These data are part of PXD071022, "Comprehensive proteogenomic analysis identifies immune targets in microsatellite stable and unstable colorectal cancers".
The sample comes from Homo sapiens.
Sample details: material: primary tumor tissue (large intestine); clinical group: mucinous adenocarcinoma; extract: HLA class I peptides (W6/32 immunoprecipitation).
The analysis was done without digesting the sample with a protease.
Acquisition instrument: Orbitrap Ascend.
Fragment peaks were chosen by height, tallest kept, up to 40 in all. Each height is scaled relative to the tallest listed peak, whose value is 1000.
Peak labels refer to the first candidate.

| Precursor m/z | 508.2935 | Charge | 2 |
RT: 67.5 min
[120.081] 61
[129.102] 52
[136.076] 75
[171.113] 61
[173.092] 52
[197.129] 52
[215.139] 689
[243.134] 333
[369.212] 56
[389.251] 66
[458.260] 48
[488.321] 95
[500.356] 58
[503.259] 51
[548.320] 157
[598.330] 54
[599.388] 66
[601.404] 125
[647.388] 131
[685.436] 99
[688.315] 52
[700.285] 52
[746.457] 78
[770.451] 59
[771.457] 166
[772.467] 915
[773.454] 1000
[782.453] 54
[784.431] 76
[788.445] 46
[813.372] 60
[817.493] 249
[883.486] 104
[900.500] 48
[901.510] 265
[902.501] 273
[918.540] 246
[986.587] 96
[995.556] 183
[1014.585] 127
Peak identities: y3+ +RTI (389.251); y4+ +V (488.321); y5+ +I (601.404); y7+ +GD (773.454); y8+ +E (902.501); b2+ +LE (243.134); a2+ (215.139)
Proposed sequence: LEGDIVRTI (0.99)
Elemental formula: C44H78N12O15 | Theoretical neutral mass: 1014.5710 Da | Precursor mass error: +1.5 ppm | Intensity explained: 40% | Backbone bonds with an ion: 5 of 8 | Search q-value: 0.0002 | Protein: Mitochondrial inner membrane protease subunit 2 (IMMP2L, Q96T52) | Location: 96-104 | Precursor neutral mass: 1014.572 Da | Order taken from the database: G3-D4, R7-I9